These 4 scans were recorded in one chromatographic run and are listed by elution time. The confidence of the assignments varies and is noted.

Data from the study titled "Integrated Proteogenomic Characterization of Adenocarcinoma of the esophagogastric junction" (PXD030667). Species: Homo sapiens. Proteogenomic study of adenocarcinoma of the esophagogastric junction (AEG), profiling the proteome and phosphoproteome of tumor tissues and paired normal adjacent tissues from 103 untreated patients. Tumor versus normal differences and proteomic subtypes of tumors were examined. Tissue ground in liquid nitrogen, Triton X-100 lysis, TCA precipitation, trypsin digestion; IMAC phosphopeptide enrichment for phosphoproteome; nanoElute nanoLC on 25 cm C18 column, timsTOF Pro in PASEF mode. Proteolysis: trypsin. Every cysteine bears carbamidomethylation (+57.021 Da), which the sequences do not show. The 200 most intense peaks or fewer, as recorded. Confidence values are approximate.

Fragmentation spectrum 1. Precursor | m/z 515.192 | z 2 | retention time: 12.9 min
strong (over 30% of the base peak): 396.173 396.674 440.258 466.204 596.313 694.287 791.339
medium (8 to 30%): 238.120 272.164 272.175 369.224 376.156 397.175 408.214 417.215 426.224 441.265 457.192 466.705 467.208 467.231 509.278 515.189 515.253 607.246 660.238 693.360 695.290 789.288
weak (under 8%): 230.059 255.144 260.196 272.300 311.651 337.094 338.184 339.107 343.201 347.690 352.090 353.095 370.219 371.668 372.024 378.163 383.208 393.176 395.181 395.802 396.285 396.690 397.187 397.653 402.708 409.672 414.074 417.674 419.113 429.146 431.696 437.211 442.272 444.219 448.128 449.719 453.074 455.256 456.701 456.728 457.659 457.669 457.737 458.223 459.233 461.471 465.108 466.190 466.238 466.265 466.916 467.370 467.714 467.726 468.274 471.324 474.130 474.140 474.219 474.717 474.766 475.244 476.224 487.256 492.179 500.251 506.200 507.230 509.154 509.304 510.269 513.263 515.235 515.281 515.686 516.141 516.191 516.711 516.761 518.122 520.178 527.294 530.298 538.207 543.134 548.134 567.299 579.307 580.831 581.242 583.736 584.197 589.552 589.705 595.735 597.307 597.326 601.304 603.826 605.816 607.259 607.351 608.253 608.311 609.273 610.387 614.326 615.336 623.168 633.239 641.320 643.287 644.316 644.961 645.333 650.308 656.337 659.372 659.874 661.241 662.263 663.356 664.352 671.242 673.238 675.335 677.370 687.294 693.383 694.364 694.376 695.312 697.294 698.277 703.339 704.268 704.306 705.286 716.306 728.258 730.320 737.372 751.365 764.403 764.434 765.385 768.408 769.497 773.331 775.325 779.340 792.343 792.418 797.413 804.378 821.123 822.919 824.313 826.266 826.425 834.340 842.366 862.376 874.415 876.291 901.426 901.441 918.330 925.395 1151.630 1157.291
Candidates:
  S[+79.9663]APSS[+79.9663]PAPR | 95%
PTMs: phosphorylation on S1 and phosphorylation on S5; Chemical formula: C36H62N12O19P2; Organism: Homo sapiens
Interpreted peaks: y4 440.26; y5 607.26; y6 694.29; y7 791.34; y7(2+) 396.17; y8 862.38; y8(2+) 431.70; y2-17 255.14; y5-98 509.28; y6-98 596.31; y7-98 693.36; y7-18 773.33; y8-98 764.40; b3-98 238.12; b7-98 660.24; parent-98(2+) 466.20; parent(2+) 515.19; PSS[+79.9663] internal 352.09; PSS[+79.9663]PA internal 520.18; y7(2+) iso1 396.67; y7(2+) iso2 397.18; y4 iso1 441.27; y4 iso2 442.27; parent-98(2+) iso1 466.71; parent-98(2+) iso2 467.21; parent-98(2+) iso3 467.71; b7-98 iso1 661.24; y7-98 iso1 694.36; y6 iso1 695.29; y7 iso1 792.34

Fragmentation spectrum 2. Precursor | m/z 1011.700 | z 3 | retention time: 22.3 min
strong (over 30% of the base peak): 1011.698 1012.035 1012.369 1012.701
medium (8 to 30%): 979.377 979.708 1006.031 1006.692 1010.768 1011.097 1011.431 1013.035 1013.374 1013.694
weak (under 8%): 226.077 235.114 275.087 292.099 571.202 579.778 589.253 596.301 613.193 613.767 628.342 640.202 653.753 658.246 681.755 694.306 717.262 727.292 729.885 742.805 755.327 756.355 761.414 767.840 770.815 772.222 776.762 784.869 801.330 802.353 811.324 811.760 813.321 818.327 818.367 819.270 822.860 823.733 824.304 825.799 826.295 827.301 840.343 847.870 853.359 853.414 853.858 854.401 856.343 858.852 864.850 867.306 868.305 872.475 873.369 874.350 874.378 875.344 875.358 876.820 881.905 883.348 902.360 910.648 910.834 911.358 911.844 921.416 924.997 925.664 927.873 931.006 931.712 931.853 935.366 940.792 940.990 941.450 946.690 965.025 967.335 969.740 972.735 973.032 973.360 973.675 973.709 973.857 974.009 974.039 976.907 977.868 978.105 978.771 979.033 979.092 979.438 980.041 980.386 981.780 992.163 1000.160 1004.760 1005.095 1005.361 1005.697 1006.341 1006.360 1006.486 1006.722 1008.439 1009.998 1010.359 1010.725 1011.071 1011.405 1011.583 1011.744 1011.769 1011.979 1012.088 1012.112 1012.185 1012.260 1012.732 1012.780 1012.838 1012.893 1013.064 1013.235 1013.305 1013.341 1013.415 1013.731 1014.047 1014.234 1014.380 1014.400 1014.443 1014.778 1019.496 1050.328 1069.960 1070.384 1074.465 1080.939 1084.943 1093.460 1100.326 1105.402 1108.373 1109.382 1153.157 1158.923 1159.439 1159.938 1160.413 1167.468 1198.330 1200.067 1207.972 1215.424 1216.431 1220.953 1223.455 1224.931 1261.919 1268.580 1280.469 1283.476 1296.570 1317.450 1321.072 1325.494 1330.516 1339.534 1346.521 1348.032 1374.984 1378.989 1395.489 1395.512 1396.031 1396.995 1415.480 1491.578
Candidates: no peptide assigned

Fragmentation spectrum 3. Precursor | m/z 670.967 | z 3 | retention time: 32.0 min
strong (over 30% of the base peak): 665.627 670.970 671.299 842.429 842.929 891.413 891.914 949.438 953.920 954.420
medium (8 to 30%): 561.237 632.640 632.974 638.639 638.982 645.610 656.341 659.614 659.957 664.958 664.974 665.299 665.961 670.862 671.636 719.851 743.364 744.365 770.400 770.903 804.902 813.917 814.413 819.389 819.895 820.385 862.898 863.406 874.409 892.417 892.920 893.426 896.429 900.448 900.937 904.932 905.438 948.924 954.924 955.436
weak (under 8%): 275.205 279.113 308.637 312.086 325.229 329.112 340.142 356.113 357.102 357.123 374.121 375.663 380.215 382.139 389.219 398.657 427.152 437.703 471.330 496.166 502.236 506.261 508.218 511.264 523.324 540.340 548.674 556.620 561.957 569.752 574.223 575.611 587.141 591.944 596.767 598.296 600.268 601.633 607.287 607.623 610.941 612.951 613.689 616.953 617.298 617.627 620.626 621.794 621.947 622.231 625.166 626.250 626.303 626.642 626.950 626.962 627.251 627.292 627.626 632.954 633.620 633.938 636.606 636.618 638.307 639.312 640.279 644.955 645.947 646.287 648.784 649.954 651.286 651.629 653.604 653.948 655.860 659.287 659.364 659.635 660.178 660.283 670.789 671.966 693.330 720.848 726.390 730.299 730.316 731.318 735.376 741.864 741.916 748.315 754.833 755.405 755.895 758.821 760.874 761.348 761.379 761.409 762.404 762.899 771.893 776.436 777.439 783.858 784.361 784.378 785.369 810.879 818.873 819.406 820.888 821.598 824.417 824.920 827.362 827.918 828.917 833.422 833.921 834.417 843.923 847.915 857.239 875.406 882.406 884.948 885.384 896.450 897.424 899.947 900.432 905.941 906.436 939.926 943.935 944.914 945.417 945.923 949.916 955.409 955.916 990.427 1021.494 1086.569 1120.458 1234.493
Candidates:
  NDGSAERPYFMSST[+79.9663]LKK | 55%
  NDGSAERPYFMSS[+79.9663]TLKK | 40%
  NDGSAERPYFMS[+79.9663]STLKK | 5%
The site of the modification is ambiguous.
Organism: Homo sapiens
Interpreted peaks (best match): y2 275.21; y5 656.34; y6 743.36; y7 874.41; y7(2+) 437.70; y8 1021.49; y12(2+) 783.86; y13(2+) 819.39; y14(2+) 862.90; y15(2+) 891.41; y16(2+) 948.92; y16(3+) 632.95; b7 730.32; b8 827.36; b9 990.43; y4-98 471.33; y7-98 776.44; y8-18(2+) 502.24; y9-98 1086.57; y13-98(2+) 770.40; y13-17(2+) 810.88; y14-98(2+) 813.92; y15-98(2+) 842.43; y15-18(2+) 882.41; y16-98(2+) 899.95; y16-18(2+) 939.93; b4-18 356.11; b4-17 357.10; b5-18 427.15; b10-17 1120.46; b11-17(2+) 626.25; parent-98(3+) 638.31; parent-18(3+) 664.97; parent-17(3+) 665.30; parent(3+) 670.97; FM internal 279.11; parent(3+) iso1 671.30; parent(3+) iso2 671.64; parent(3+) iso3 671.97; y6 iso1 744.37; y13-98(2+) iso1 770.90; y7-98 iso1 777.44; y12(2+) iso1 784.36; y14-98(2+) iso1 814.41; y13(2+) iso1 819.90; y15-98(2+) iso1 842.93; y14(2+) iso1 863.41; y7 iso1 875.41; y15(2+) iso1 891.91; y15(2+) iso2 892.42; y15(2+) iso3 892.92; y16-98(2+) iso1 900.45

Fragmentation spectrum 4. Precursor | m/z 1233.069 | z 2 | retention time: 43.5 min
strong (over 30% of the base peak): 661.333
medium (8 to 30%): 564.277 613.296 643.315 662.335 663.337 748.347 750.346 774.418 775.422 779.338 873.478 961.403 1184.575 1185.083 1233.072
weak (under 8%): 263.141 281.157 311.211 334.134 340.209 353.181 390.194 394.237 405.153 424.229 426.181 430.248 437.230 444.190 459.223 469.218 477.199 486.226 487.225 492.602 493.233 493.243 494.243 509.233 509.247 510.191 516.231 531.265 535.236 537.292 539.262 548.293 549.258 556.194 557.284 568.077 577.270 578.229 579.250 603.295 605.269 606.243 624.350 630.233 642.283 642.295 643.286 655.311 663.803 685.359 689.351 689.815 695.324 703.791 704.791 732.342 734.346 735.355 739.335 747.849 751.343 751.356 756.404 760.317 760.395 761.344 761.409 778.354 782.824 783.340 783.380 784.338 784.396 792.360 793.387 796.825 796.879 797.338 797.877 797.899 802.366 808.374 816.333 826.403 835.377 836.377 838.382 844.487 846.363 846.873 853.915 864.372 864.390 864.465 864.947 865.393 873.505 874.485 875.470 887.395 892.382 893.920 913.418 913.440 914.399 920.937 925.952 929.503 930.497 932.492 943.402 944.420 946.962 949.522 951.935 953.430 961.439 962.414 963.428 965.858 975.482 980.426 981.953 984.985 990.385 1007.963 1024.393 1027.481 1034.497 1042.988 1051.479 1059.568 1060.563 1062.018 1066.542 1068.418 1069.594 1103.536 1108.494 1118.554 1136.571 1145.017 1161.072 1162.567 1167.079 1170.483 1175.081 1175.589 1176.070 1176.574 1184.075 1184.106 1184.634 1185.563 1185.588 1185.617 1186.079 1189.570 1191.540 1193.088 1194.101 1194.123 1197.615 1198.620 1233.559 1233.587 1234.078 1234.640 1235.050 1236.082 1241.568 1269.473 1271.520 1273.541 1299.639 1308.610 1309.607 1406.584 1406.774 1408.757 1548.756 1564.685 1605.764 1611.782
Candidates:
  LSSESHHGGS[+79.9663]PIHWVLPAGMSAK | 80%
  something unlisted | 20%
Interpreted peaks: y5 493.24; y6 564.28; y7 661.33; y8 774.42; y9 873.48; y10 1059.57; y13 1406.77; b7 778.35; b8 835.38; b9 892.38; b13 1406.58; b13(2+) 703.79; b14(2+) 796.83; b15(2+) 846.36; y7-18 643.32; y8-18 756.40; y18-98(2+) 932.49; b5-18 486.23; b10-98 961.40; b13-98 1308.61; b14-98(2+) 747.85; b16-98(2+) 853.92; b16-18(2+) 893.92; a7 750.35; a9 864.39; parent-98(2+) 1184.08; parent(2+) 1233.07; IHW internal 437.23; PAGMS internal 444.19; y7 iso1 662.34; a7 iso1 751.34; a7 iso1 751.36; y8 iso1 775.42; b8 iso1 836.38; y9 iso1 874.49; b10-98 iso1 962.41; y10 iso1 1060.56; parent-98(2+) iso1 1184.58; parent-98(2+) iso2 1185.08; parent-98(2+) iso3 1185.59; b13-98 iso1 1309.61